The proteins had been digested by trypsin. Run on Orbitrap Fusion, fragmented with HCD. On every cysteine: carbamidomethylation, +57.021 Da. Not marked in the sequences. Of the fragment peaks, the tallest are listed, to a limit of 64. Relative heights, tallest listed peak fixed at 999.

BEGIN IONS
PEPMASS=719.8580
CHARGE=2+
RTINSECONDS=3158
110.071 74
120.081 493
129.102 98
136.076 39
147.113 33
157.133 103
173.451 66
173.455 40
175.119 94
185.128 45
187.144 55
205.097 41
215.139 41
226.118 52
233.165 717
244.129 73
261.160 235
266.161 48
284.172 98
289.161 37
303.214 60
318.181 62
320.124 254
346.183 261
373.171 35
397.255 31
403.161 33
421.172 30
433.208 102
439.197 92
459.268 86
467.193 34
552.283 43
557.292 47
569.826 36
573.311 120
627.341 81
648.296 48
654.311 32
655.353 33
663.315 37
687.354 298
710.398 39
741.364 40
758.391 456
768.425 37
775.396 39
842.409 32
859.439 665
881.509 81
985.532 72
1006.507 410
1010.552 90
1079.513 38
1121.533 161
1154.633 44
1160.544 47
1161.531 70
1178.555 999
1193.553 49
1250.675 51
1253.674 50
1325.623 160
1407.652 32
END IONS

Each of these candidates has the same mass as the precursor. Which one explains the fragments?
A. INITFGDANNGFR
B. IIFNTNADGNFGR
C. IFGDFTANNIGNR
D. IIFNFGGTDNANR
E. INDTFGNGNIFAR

C, namely IFGDFTANNIGNR. b and y ions matched: 3 for A, 3 for B, 16 for C, 5 for D and 5 for E.

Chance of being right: 99%
Fragment matches: 1178.555 (y(11)); 233.165 (a(2)); 859.439 (y(8)); 120.081 (imm F); 758.391 (y(7)); 1006.507 (y(9)); 687.354 (y(6)); 346.183 (y(3)); 320.124 (internal FGD); 261.160 (b(2)); 1121.533 (y(10)); 1325.623 (y(12)); 573.311 (y(5)); 433.208 (b(4)); 175.119 (y(1)); 459.268 (y(4)); 1161.531 (y(11)-NH3); 318.181 (b(3)); 1160.544 (y(11)-H2O); 205.097 (internal FG); 741.364 (y(7)-NH3); 289.161 (y(2)); 663.315 (y(12) 2+); 467.193 (internal FGDF); 654.311 (y(12)-H2O 2+); 842.409 (y(8)-NH3); 421.172 (internal GDFT)
Apparently also in the isolation window: AIDKELEELLHK, 2+, precursor 719.40. Ions: 147.113 (y(1)); 185.128 (b(2)); 284.172 (y(2)); 397.255 (y(3)); 557.292 (b(5)); 768.425 (y(6)); 881.509 (y(7)); 1010.552 (y(8)); 1154.633 (b(10)); 1253.674 (y(10))